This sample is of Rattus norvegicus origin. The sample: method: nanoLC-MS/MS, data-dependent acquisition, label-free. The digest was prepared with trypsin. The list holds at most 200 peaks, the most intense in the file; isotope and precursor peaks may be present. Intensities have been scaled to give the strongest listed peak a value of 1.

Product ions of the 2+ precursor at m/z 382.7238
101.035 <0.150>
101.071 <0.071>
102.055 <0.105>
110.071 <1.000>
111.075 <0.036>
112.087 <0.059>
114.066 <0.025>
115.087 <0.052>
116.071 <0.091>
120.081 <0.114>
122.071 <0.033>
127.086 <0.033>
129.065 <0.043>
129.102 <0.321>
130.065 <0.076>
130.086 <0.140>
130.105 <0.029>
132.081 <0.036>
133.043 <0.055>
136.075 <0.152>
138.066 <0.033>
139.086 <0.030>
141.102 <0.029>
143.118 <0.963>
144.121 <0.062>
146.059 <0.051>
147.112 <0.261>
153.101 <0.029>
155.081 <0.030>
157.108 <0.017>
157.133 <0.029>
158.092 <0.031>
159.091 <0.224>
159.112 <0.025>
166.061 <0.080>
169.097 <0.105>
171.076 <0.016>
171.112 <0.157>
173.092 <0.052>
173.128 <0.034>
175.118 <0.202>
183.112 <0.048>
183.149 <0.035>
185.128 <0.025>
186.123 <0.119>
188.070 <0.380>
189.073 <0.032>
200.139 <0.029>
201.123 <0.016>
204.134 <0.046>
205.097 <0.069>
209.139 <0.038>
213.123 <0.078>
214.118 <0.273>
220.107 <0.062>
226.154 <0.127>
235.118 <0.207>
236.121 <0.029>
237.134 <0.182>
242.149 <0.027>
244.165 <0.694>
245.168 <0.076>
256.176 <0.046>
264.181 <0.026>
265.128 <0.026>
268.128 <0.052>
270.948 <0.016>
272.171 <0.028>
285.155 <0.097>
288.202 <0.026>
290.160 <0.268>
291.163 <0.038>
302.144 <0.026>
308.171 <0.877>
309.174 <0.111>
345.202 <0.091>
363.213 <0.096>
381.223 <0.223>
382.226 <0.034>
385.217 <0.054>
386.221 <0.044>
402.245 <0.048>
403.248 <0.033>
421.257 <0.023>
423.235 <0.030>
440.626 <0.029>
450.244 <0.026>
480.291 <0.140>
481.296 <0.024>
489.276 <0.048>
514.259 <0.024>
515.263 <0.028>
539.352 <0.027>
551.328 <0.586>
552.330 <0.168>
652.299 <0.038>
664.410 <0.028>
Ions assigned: 147.112 is y1 +K; 244.165 is y2 +P; 480.291 is y4 +VH; 551.328 is y5 +A; 664.410 is y6 +I; 101.035 is b1 +[Carbamyl]-G; 214.118 is b2 +I; 285.155 is b3 +A; 129.102 is y1-H2O; 130.086 is y1-NH3; 226.154 is y2-H2O; 363.213 is y3-H2O; 186.123 is a2; 308.171 is int(AVH); 421.257 is int(IAVH); 110.071 is imm. H; 111.075 is imm. H+i; 130.105 is y1-H2O+i; 245.168 is y2+i; 309.174 is int(AVH)+i; 481.296 is y4+i; 552.330 is y5+i
Rank 1: [Carbamyl]-GIAVHPK
Confidence: 85%
Other contenders: none close
Mods: carbamylation on the N-terminus
Precursor mass error: -1.3 ppm
Intensity explained: 48%
Organism: Rattus norvegicus
Measured neutral mass: 763.433 Da